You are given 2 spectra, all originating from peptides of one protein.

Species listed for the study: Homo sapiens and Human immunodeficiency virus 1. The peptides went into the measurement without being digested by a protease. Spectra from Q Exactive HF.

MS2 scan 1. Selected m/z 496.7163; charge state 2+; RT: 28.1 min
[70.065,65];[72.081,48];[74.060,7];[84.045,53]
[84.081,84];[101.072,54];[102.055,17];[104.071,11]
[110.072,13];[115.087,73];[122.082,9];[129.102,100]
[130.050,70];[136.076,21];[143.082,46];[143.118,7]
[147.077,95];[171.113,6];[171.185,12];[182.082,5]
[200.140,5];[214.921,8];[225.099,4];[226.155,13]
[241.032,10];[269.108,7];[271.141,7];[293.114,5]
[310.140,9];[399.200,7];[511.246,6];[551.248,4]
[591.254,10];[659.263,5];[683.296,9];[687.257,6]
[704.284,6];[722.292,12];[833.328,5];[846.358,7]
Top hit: AAQMHSGYQ (99%)
Peak identities: [(84.045, "imm. Q-17"), (101.072, "imm. Q"), (110.072, "imm. H"), (115.087, "a2"), (130.050, "y1-17"), (136.076, "imm. Y"), (143.082, "b2"), (147.077, "y1"), (225.099, "HS internal"), (269.108, "MH internal"), (271.141, "b3"), (293.114, "y2-17"), (310.140, "y2"), (591.254, "y5"), (683.296, "b7"), (704.284, "y6-18"), (722.292, "y6"), (833.328, "y7-17"), (846.358, "b8")]

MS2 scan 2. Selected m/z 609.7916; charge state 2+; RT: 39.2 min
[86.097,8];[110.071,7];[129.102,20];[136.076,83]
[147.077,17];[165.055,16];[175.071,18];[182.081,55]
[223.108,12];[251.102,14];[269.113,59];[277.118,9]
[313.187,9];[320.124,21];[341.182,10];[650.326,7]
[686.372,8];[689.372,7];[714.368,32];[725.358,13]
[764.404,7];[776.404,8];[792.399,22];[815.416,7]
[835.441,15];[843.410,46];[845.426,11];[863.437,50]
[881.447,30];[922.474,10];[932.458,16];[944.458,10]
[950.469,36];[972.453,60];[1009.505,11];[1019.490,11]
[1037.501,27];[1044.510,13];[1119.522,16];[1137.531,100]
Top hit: SSYGVRAAASSY (99%)
Peak identities: [(136.076, "imm. Y"), (147.077, "a2"), (175.071, "b2"), (182.081, "y1"), (251.102, "y2-18"), (269.113, "y2"), (320.124, "b3-18"), (650.326, "b6"), (725.358, "y7"), (764.404, "a8"), (792.399, "b8"), (835.441, "a9"), (845.426, "b9-18"), (863.437, "b9"), (881.447, "y9"), (922.474, "a10"), (932.458, "b10-18"), (950.469, "b10"), (1009.505, "a11"), (1019.490, "b11-18"), (1037.501, "b11"), (1044.510, "y10")]

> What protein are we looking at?
RNA-binding protein 14 (RBM14, Q96PK6, Homo sapiens).

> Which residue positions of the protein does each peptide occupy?
SSYGVRAAASSY (354-365), AAQMHSGYQ (658-666).

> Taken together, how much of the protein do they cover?
21 of 669 residues, which is 3%.